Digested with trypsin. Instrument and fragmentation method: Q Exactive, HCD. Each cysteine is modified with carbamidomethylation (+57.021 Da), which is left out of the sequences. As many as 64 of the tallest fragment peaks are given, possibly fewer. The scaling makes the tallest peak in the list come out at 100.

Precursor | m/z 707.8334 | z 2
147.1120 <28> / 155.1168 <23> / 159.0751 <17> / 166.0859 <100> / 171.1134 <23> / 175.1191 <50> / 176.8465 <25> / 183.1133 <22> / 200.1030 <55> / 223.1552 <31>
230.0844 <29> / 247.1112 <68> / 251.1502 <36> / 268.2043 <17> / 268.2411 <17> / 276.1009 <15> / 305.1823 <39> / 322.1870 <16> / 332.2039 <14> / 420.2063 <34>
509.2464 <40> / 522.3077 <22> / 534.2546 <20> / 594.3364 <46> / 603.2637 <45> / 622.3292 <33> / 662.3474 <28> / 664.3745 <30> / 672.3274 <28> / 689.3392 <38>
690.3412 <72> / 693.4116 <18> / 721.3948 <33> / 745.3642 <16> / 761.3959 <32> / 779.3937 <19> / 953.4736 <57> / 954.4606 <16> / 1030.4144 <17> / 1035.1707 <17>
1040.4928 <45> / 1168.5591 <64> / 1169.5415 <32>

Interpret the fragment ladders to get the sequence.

The neutral mass is 1413.652 Da for the 2+ precursor at m/z 707.8334.

For the y series, read from the C-terminus and start from water plus a proton (19.018):
y1 175.1191: +156.1013 = R
y ion 522.3077: +347.1886 = an unread stretch
y ion 664.3745: +142.0668 = perhaps A + A
y ion 779.3937: +115.0192 = D
y ion 953.4736: +174.0799 = perhaps S + S
y ion 1040.4928: +87.0192 = S
y ion 1168.5591: +128.0663 = Q
Remaining mass between the last y ion and MH+: 246.10 = a gap, perhaps M(+15.99) + V

What the steps support is {246.10}QS{174.0799}D{142.0668}{347.1886}R; they leave the rest open.

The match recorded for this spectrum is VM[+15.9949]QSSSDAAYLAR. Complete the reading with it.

246.10 Da is VM[+15.9949], whose residues add up to 246.104.
174.0799 Da is SS, whose residues add up to 174.064.
142.0668 Da is AA, whose residues add up to 142.074.
347.1886 Da is YLA, whose residues add up to 347.185.
Whole peptide: calculated 1413.656 Da, measured 1413.652.

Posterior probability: 99%
Explained peaks: 175.12 y1, 522.31 y4, 664.37 y6, 779.39 y7, 953.47 y9, 1040.49 y10, 1168.56 y11, 247.11 b2, 761.40 y7-H2O, 183.11 b2-CH4SO